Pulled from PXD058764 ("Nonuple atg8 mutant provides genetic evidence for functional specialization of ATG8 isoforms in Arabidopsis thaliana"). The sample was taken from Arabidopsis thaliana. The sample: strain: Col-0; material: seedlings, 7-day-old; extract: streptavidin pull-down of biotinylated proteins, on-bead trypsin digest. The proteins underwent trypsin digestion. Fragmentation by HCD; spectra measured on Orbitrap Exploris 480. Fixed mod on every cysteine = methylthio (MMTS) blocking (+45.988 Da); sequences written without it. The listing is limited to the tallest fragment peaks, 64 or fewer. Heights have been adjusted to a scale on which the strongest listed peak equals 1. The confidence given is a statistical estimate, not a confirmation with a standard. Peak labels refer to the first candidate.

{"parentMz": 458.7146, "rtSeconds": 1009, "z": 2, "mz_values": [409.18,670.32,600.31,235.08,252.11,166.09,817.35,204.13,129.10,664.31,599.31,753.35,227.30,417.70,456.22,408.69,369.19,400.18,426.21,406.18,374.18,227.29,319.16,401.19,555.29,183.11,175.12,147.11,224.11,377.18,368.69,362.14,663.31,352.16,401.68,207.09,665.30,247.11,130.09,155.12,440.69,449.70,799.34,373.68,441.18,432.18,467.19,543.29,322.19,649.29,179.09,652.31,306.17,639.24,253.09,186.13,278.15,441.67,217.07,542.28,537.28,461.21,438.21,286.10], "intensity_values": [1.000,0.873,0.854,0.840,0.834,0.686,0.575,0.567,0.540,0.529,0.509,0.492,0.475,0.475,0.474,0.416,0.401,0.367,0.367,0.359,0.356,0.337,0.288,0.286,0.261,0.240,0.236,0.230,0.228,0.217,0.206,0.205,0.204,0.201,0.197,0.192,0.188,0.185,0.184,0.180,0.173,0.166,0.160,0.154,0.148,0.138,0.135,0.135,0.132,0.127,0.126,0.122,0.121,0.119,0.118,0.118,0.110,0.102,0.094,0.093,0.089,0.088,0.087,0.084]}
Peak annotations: 147.11 (y1 +K), 204.13 (y2 +G), 319.16 (y3 +D), 456.22 (y4 +H), 555.29 (y5 +V), 670.32 (y6 +D), 817.35 (y7 +M[Oxidation]), 409.18 (y7²⁺), 247.11 (b2 +VM[Oxidation]), 362.14 (b3 +D), 461.21 (b4 +V), 129.10 (y1-H2O), 130.09 (y1-NH3), 186.13 (y2-H2O), 438.21 (y4-H2O), 537.28 (y5-H2O), 652.31 (y6-H2O), 753.35 (y7-CH4SO), 799.34 (y7-H2O), 377.18 (y7-CH4SO²⁺), 400.18 (y7-H2O²⁺), 183.11 (b2-CH4SO), 352.16 (internal-DVH), 467.19 (internal-DVHD)
Likeliest peptide: VM[Oxidation]DVHDGK
Probability: 0.99
Molecular formula: C37H61N11O14S | Precursor error: +2.9 ppm | Cleavages seen: 7 of 7 | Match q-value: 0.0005 | Source protein: Keratin, type I cytoskeletal 14 (KRT14, P02533)